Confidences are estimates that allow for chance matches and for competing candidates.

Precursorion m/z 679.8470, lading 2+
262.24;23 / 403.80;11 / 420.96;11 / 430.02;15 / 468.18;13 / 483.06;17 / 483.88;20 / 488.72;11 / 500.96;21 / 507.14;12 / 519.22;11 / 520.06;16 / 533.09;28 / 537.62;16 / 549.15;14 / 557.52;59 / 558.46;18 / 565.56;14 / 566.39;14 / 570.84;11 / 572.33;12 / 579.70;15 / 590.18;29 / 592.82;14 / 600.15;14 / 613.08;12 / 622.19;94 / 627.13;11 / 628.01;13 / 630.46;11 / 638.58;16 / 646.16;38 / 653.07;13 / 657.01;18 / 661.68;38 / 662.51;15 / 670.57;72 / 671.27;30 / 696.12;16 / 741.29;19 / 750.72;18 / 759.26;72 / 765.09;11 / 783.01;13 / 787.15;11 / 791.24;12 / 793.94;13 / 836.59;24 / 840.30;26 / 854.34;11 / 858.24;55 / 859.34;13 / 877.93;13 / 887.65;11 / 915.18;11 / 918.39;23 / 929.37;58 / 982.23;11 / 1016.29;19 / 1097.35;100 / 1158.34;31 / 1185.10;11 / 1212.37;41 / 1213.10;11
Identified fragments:
430.02  b4
483.06  b5-H2O
500.96  b5
533.09  y4
557.52  y10++
600.15  b6
622.19  y11++
646.16  y5
670.57  precursor-H2O++
696.12  b7-NH3
741.29  y6-H2O
759.26  y6
840.30  y7-H2O
858.24  y7
859.34  y7 isotope
929.37  y8
1097.35  b10
1212.37  b11
Suggested sequence: DENAAVLIRDDK
Match confidence: very strong
Formula: C56H95N17O22
Monoisotopic mass: 1357.6838 Da
Mass error: -3.2 ppm
Matched intensity: 51%
Bond coverage: 9 of 11
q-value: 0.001

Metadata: Proteolysis: trypsin. Peptides were fragmented with CID and the spectra were recorded on Orbitrap Fusion Lumos. Fragment masses are of low resolution, good to about 0.5 m/z.